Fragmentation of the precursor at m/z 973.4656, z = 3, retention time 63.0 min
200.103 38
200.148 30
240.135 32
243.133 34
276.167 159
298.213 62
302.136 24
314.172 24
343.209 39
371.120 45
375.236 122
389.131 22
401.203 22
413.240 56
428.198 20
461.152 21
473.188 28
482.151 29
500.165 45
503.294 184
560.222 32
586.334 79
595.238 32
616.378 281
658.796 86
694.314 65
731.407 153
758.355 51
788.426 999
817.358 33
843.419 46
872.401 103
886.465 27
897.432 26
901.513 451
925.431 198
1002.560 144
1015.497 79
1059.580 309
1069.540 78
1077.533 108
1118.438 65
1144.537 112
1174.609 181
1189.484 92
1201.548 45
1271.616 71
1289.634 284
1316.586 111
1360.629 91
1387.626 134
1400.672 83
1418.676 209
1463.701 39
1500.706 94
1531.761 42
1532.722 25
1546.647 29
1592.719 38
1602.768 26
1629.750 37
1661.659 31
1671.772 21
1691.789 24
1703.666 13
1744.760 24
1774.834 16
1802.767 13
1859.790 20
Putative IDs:
1. VVVDSEEKEEGDALEDDGTLGDIQVTR | high, 99%
Modifications: none
Formula: C120H196N32O52
Mass error: +2.5 ppm
Matched intensity: 77%
Cleavages seen: 21 of 26
Taxon: Mus musculus
Precursor neutral mass: 2917.375 Da
Fragment matches: 788.426 -> y7, 901.513 -> y8, 1059.580 -> y10, 1289.634 -> y12, 616.378 -> y5, 1418.676 -> y13, 503.294 -> y4, 1174.609 -> y11, 276.167 -> y2, 731.407 -> y6, 1002.560 -> y9, 1387.626 -> b13, 375.236 -> y3, 1144.537 -> b10, 1316.586 -> b12, 1500.706 -> b14, 1360.629 -> y25 2+, 658.796 -> b12 2+, 1400.672 -> y13-H2O, 1015.497 -> b9, 1271.616 -> y12-H2O, 694.314 -> b13 2+, 298.213 -> b3, 413.240 -> b4, 758.355 -> b7, 1201.548 -> b11, 1531.761 -> y14, 1629.750 -> b15, 243.133 -> int(LE), 473.188 -> int(LEDD), 314.172 -> int(VVD), 302.136 -> int(VDS), 1744.760 -> b16, 401.203 -> int(VVDS), 389.131 -> int(DDGT), 461.152 -> int(DSEE), 1859.790 -> b17, 1774.834 -> y17

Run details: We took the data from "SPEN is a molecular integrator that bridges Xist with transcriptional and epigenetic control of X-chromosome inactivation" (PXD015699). Organism of origin: Mus musculus. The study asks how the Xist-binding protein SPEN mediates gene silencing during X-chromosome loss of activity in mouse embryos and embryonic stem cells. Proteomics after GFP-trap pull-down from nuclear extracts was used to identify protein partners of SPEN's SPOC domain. The sample: material: nuclear extract; extract: GFP-trap immunoprecipitate. Protein digestion was performed with trypsin. The instrument in this experiment was Q Exactive HF-X; ions were fragmented by HCD.